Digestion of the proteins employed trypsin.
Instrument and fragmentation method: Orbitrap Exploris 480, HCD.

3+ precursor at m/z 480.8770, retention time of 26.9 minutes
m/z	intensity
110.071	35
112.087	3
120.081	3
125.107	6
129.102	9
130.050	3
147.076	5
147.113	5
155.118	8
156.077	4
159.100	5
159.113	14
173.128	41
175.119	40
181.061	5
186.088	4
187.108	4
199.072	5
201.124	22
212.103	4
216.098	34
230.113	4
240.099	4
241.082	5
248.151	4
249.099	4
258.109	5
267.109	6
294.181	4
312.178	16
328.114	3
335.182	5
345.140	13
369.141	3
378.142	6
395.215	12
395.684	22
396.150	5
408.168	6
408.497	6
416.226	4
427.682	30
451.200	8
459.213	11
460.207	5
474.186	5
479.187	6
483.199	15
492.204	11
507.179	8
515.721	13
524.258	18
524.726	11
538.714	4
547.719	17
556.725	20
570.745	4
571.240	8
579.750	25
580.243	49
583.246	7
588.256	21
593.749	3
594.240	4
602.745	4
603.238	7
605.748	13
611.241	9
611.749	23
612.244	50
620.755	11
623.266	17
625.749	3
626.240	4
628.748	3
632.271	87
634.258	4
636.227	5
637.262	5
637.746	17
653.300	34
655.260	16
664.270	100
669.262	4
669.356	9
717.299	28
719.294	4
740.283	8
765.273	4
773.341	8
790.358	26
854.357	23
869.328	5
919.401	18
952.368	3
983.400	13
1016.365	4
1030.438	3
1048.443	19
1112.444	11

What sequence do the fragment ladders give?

Precursor m/z 480.8770 at 3+ works out to 1439.609 Da neutral mass.

y ions: C-terminus first, starting mass water plus a proton (19.018):
y1 175.119: +156.101 = R
y2 312.178: +137.059 = H
y3 459.213: +147.035 = M(+15.99)
y4 588.256: +129.043 = E
y5 717.299: +129.043 = E
y6 854.357: +137.058 = H
y7 983.400: +129.043 = E
y8 1112.444: +129.044 = E
Mass difference, last y ion to MH+: 328.17 = a gap (residues unknown)

From these steps alone: [328.17 Da]EEHEEM(+15.99)HR.

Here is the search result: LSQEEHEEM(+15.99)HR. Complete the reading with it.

328.17 Da is LSQ, whose residues add up to 328.175.
Total: 1439.610 Da calculated, 1439.609 Da from the precursor.

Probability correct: 99%
Peak annotations:
175.119,y1+
312.178,y2+
459.213,y3+
230.113,y3++
588.256,y4+
717.299,y5+
854.357,y6+
427.682,y6++
983.400,y7+
492.204,y7++
1112.444,y8+
556.725,y8++
620.755,y9++
664.270,y10++
201.124,b2+
395.215,y3-CH4SO+
524.258,y4-CH4SO+
653.300,y5-CH4SO+
790.358,y6-CH4SO+
395.684,y6-CH4SO++
919.401,y7-CH4SO+
460.207,y7-CH4SO++
1048.443,y8-CH4SO+
524.726,y8-CH4SO++
547.719,y8-H2O++
611.749,y9-H2O++
612.244,y9-NH3++
632.271,y10-CH4SO++
655.260,y10-H2O++
483.199,b8-NH3++
173.128,a2+
216.098,internal-SQ
240.099,internal-QE-H2O
249.099,internal-EH-H2O
258.109,internal-QE
267.109,internal-EH
345.140,internal-SQE
378.142,internal-EEH-H2O
396.150,internal-EEH
474.186,internal-SQEE
110.071,imm. H
112.087,imm. R-NH3